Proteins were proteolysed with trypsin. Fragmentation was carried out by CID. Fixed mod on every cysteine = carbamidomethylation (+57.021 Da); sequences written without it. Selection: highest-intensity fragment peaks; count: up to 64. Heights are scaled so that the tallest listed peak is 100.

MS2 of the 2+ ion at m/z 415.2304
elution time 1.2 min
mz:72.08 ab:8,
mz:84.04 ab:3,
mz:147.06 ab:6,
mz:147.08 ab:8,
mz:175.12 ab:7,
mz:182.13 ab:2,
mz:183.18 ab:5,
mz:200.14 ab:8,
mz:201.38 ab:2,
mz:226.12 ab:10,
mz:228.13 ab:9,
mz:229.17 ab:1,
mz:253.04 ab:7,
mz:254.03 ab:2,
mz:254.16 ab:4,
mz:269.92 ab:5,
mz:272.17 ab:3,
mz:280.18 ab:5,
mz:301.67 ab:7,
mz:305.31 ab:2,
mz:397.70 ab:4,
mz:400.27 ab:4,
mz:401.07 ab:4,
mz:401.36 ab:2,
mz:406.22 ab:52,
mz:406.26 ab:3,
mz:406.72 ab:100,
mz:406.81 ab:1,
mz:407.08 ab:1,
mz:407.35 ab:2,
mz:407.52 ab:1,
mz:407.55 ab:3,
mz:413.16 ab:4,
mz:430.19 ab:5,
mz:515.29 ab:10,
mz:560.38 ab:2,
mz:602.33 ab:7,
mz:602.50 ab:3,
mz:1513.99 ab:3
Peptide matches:
1. QVSDKPR: 0.98
PTMs: none
Chemical formula: C34H60N12O12
Intensity explained: 73%
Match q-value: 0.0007
Observed mass: 828.446 Da
Order not fixed by the main ion series: Q1-V2
Peak identities:
* 72.08 = imm. V
* 84.04 = imm. Q-NH3
* 175.12 = y1
* 200.14 = a2
* 228.13 = b2
* 254.16 = y2-H2O
* 272.17 = y2
* 301.67 = y5++
* 400.27 = y3
* 406.22 = precursor-H2O++
* 406.72 = precursor-NH3++
* 413.16 = b4-NH3
* 430.19 = b4
* 515.29 = y4
* 602.33 = y5